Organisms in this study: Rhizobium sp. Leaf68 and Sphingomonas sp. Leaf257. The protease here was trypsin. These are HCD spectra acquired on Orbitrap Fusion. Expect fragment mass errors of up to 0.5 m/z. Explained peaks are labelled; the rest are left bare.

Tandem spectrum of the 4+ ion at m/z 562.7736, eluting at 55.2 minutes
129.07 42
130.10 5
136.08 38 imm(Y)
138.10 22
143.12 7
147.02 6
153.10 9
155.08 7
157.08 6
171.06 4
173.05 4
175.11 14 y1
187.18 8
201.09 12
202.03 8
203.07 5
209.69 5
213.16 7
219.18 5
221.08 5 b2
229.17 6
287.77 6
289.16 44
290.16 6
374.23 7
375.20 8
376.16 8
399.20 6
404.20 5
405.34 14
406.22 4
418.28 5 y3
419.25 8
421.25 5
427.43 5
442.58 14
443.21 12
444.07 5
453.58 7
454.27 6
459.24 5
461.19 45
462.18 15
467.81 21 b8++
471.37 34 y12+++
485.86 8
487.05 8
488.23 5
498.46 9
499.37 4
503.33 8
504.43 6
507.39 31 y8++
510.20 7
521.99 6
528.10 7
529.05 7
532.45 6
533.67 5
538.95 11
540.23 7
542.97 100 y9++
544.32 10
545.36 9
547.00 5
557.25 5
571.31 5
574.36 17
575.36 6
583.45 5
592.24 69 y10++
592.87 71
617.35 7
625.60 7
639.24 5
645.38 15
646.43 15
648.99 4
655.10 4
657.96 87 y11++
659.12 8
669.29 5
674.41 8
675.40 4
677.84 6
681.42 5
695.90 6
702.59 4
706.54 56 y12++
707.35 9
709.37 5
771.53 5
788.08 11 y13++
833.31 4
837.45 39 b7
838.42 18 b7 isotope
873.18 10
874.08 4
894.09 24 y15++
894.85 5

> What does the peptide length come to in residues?
Residues: 19.

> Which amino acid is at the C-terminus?
R, arginine.

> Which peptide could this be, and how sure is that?
YGLKPDYPMVAESYSESRR
Confidence: 99%
Other possibilities: n/a

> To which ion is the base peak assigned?
The identity of the m/z 542.97 peak is y9++: the last 9 residues (AESYSESRR), charge 2+.

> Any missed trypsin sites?
Yes, 1: after R18.